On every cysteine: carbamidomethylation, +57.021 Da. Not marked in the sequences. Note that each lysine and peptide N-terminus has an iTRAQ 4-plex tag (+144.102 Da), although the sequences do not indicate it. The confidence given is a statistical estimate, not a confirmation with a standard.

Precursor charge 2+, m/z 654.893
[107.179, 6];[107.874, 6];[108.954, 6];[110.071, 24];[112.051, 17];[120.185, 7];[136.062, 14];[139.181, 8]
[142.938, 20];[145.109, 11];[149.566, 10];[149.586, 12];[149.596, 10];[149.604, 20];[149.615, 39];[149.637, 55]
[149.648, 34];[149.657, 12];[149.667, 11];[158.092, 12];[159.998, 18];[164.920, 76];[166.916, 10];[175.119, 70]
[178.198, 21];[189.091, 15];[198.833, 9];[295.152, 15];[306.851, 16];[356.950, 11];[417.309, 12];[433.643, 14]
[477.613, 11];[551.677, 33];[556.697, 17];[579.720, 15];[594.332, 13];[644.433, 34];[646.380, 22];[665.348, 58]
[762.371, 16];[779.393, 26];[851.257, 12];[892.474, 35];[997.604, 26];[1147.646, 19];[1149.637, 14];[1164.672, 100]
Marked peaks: 175.119 y1, 665.348 y6, 779.393 y7, 892.474 y8, 417.309 b1, 644.433 b3, 997.604 b7, 158.092 y1-NH3, 295.152 y2-NH3, 762.371 y7-NH3, 646.380 precursor-NH3++, 110.071 immonium H, 145.109 cleaved tag
Assignment: KLNPAANHR (confidence 0.98)
PTMs: only the fixed ones
Chemical formula: C51[13C]6H97N19[15N]2O14
Calculated monoisotopic mass: 1307.7666 Da
Share of listed intensity explained: 34%
Cleavages seen: 5 of 8
Protein match: Glycerophosphodiester phosphodiesterase 1 (Gde1, Q9JL56)
Neutral mass: 1307.771 Da
Stretches of unproven order: P4-N7

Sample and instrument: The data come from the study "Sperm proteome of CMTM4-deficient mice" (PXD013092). Species: Mus musculus. Sample details: material: sperm; itraq mix: Cmtm4 knockout and wild type. Proteins were digested with trypsin. Source instrument: Q Exactive.